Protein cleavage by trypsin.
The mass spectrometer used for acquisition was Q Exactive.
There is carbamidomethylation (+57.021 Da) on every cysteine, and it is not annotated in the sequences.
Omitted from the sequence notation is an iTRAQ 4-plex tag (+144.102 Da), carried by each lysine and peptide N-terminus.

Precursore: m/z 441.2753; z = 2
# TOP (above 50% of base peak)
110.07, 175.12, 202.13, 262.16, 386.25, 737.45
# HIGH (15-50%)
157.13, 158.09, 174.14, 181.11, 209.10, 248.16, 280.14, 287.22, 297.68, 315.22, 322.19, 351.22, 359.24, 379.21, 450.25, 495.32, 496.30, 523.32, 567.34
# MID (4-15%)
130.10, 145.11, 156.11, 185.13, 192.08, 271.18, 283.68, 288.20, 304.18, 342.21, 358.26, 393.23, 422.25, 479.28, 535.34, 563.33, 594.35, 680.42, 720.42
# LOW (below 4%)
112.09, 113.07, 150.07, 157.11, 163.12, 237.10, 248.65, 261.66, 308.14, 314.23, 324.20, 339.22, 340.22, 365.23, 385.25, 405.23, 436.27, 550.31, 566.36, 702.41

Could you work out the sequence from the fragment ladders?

The precursor's neutral mass is 880.536 Da, given m/z 441.2753 and charge 2+.

y ions read from the C-terminal end; the starting point is water plus a proton (19.018):
y1 175.12: +156.10 = R
y2 288.20: +113.08 = L/I
y3 359.24: +71.04 = A
y4 496.30: +137.06 = H
y5 567.34: +71.04 = A
y6 680.42: +113.08 = L/I
Last y ion to whole peptide (MH+): 201.12 = G with the terminal +144.10

Series: b; read from: N-terminus; start: a proton (1.007):
b1 202.13: +201.12 = G with the terminal +144.10
b2 315.22: +113.09 = L/I
b3 386.25: +71.03 = A
b4 523.32: +137.07 = H
b5 594.35: +71.03 = A
From the final b ion to the full peptide (MH+, water subtracted): 269.18 = maybe L/I + R; order not shown

The peptide matched here is GLAHAIR; its mass is calculated as 880.536 Da. The steps do not tell L from I, so the letters chosen there are not shown by the ladders.

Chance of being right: 99%
Peaks accounted for:
y1 +R	175.12
y2 +I	288.20
y3 +A	359.24
y4 +H	496.30
y4^2	248.65
y5 +A	567.34
y6 +L	680.42
b1 +G	202.13
b2 +L	315.22
b3 +A	386.25
b4 +H	523.32
b4^2	262.16
b5 +A	594.35
b5^2	297.68
y1-18	157.11
y1-17	158.09
y2-17	271.18
y3-17	342.21
y4-17	479.28
y5-17	550.31
a1	174.14
a2	287.22
a3	358.26
a4	495.32
a5	566.36
int LA-28	157.13
int AH-28	181.11
int LA	185.13
int AH	209.10
int AHA	280.14
int LAH	322.19
int LAHA	393.23
Imm-H	110.07
Imm-R-17	112.09
cleaved tag	145.11